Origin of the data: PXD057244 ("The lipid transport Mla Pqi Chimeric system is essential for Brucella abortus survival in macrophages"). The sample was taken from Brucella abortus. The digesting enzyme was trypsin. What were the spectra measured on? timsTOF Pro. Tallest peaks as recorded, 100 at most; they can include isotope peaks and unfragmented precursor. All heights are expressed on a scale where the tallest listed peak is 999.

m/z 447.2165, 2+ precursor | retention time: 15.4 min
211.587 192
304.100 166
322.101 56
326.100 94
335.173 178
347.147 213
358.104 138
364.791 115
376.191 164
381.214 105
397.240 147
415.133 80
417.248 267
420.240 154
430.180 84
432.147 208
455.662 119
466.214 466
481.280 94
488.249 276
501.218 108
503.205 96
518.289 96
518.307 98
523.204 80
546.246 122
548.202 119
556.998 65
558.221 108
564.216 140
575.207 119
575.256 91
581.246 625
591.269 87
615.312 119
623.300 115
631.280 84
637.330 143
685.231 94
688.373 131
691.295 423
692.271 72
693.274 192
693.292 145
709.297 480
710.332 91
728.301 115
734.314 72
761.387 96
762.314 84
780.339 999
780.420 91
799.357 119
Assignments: 335.173 y3, 466.214 y4, 564.216 y5-17, 581.246 y5, 691.295 y6-18, 692.271 y6-17, 709.297 y6, 762.314 y7-18, 780.339 y7
Candidates, best first:
- LAQDMGMK (very strong)
Formula: C36H64N10O12S2; Calculated monoisotopic mass: 892.4147 Da; Precursor mass error: +4.2 ppm; Explained intensity: 39%; Protein match: Penicillin-binding protein 1A (BruAb1_0926, Q57DJ4); Position in protein: 546-553; Protein's organism: Brucella abortus; Order not fixed by the main ion series: G6-K8